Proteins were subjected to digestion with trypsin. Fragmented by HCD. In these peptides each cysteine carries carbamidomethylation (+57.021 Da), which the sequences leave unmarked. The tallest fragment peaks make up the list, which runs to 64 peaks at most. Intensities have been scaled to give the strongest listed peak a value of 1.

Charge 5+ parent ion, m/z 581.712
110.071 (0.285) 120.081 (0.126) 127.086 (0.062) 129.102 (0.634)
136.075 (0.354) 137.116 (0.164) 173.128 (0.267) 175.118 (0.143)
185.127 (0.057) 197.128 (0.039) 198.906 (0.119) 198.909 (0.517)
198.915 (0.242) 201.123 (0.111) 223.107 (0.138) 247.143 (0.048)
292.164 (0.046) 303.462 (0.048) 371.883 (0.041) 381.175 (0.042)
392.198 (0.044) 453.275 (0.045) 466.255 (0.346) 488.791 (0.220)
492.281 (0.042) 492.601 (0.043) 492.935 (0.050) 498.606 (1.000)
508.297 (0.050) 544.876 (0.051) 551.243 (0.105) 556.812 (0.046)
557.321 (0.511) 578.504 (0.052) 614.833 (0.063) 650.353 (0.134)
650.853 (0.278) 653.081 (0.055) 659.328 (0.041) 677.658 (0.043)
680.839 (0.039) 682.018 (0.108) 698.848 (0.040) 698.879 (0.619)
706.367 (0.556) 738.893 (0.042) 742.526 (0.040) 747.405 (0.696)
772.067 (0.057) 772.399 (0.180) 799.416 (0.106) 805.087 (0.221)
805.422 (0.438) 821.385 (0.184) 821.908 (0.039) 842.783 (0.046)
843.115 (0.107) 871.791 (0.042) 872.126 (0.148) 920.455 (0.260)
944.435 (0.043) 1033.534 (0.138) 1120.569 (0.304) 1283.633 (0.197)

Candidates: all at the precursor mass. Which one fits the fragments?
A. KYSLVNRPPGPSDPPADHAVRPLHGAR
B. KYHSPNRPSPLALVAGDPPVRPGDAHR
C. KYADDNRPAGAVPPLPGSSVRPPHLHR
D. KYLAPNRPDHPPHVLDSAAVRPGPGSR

Chosen: A (KYSLVNRPPGPSDPPADHAVRPLHGAR).

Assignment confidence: 99%
What each peak is:
ion	m/z
y1 +R	175.118
y8(2+)	453.275
y9(2+) +A	488.791
y10(2+) +H	557.321
y10(3+)	371.883
y11(2+) +D	614.833
y12(2+) +A	650.353
y13(2+) +P	698.879
y13(3+)	466.255
y14(2+) +P	747.405
y14(3+)	498.606
y20(3+)	682.018
y22(3+) +NR	772.067
y23(3+) +V	805.087
y24(3+) +L	842.783
y25(3+) +S	871.791
b2 +KY	292.164
b4 +SL	492.281
b10(2+)	556.812
b13(2+) +PSD	706.367
y14-NH3(2+)	738.893
internal SL-CO	173.128
internal SL	201.123
internal DPPA	381.175
internal PPGPSD	551.243
imm H	110.071
imm Y	136.075
y23(3+) iso1	805.422
y24(3+) iso1	843.115